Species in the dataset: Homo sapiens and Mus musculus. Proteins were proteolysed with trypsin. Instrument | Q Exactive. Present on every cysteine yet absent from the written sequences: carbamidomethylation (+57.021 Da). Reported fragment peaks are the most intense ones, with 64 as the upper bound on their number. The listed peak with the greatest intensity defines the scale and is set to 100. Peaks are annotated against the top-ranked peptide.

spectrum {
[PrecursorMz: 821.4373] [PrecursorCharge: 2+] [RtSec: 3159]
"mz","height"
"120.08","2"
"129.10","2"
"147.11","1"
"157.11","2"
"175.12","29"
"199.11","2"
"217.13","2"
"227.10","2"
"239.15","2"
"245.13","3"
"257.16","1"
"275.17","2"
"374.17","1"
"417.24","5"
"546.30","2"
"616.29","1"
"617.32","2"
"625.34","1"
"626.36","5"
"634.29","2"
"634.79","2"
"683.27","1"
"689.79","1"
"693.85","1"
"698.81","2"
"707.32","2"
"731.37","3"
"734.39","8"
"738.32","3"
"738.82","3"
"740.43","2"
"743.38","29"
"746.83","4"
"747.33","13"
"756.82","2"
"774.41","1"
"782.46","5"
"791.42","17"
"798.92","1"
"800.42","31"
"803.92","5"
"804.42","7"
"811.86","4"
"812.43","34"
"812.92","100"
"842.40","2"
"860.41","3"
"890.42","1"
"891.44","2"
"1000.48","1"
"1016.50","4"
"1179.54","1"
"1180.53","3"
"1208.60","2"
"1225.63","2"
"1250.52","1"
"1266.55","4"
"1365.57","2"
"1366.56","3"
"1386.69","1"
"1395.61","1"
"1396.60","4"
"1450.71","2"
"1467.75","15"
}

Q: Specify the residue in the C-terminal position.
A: Arginine, i.e. R.

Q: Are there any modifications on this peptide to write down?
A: No, nothing to report.

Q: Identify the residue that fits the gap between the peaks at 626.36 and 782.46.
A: Peak-to-peak difference 156.10; matches arginine (R), residue mass 156.10.

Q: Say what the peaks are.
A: [(175.12, "y1"), (417.24, "y3"), (617.32, "y5"), (731.37, "y6"), (860.41, "y7"), (1016.50, "y8"), (1386.69, "y11"), (693.85, "y11 2+"), (626.36, "b5"), (782.46, "b6"), (1225.63, "b10"), (1467.75, "b12"), (734.39, "b12 2+"), (157.11, "y1-H2O"), (842.40, "y7-H2O"), (239.15, "b2-NH3"), (1208.60, "b10-NH3"), (1450.71, "b12-NH3"), (812.43, "prec-H2O 2+"), (812.92, "prec-NH3 2+")]

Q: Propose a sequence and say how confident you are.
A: VRQLERENAELER
How sure: 99%

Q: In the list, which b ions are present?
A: b5, b6, b10 and b12.

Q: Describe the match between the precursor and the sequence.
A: The error is +0.4 ppm relative to the theoretical m/z of 821.4370.

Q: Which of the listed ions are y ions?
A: y1, y3, y5, y6, y7, y8 and y11.